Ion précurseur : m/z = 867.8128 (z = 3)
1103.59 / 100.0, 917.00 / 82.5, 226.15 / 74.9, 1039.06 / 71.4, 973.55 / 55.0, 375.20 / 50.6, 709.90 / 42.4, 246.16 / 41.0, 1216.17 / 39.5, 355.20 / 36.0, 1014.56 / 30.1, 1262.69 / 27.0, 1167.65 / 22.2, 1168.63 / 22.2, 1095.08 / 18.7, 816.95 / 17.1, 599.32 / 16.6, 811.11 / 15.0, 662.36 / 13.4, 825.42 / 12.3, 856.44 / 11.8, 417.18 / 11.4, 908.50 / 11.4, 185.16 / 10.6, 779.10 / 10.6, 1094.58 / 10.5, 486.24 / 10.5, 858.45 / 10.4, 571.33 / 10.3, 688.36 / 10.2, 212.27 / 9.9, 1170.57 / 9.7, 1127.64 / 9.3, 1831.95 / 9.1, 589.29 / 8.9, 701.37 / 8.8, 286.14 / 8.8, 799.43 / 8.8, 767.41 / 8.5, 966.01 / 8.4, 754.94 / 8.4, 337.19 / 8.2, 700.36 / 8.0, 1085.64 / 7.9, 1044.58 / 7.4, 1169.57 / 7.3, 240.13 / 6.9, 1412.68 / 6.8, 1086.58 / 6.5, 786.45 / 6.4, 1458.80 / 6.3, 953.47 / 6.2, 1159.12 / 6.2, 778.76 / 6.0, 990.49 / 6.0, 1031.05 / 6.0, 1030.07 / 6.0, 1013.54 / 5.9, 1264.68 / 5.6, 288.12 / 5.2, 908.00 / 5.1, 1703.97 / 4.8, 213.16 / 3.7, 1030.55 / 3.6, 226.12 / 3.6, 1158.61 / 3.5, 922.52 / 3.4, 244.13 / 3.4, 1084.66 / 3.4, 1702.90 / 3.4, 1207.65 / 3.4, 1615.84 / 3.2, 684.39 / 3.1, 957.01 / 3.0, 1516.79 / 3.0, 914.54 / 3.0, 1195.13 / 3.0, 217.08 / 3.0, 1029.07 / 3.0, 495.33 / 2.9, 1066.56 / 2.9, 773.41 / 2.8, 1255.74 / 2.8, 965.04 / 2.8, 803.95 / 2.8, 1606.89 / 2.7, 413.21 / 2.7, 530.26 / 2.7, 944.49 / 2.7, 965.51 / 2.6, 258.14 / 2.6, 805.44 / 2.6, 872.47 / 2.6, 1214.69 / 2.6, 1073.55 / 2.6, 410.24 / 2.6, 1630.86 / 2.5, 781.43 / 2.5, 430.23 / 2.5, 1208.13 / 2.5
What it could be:
#1 AVPKEMLTVVDRPVLQHVVDEAR [0.99]
Elemental formula: C114H193N33O34S; Monoisotopic mass: 2600.4108 Da; Precursor error: +2.2 ppm; Explained intensity: 69%
Assigned peaks: 246.16 -> y2 +AR | 375.20 -> y3 +E | 589.29 -> y5 +VD | 688.36 -> y6 +V | 825.42 -> y7 +H | 413.21 -> y7 2+ | 953.47 -> y8 +Q | 1066.56 -> y9 +L | 1262.69 -> y11 +PV | 709.90 -> y12 2+ +R | 767.41 -> y13 2+ +D | 816.95 -> y14 2+ +V | 917.00 -> y16 2+ +TV | 973.55 -> y17 2+ +L | 1039.06 -> y18 2+ +M | 1103.59 -> y19 2+ +E | 778.76 -> y20 3+ +K | 1216.17 -> y21 2+ +P | 811.11 -> y21 3+ | 1516.79 -> y13-NH3 | 908.00 -> y16-H2O 2+ | 908.50 -> y16-NH3 2+ | 965.04 -> y17-NH3 2+ | 1030.07 -> y18-H2O 2+ | 1030.55 -> y18-NH3 2+ | 1094.58 -> y19-H2O 2+ | 1095.08 -> y19-NH3 2+ | 1159.12 -> y20-NH3 2+ | 1207.65 -> y21-NH3 2+ | 185.16 -> internal VL-CO | 213.16 -> internal VL | 226.15 -> internal PK | 240.13 -> internal KE-H2O | 258.14 -> internal KE | 337.19 -> internal PKE-H2O | 355.20 -> internal PKE | 486.24 -> internal PKEM | 599.32 -> internal PKEML | 779.10 -> y20 3+ isotope | 1031.05 -> y18-NH3 2+ isotope

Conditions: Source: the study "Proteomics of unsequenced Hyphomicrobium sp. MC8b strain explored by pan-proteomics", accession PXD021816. The biological material was derived from Hyphomicrobium sp. MC8b. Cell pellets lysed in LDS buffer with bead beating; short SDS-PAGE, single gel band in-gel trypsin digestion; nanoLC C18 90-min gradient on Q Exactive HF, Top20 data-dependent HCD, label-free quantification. Sample conditions: strain: MC8b; material: cells; medium: mineral minimal medium; time: exponential phase; genome: PRJEB40967. Digestion of the proteins employed trypsin. The mass spectrometer was Q Exactive HF.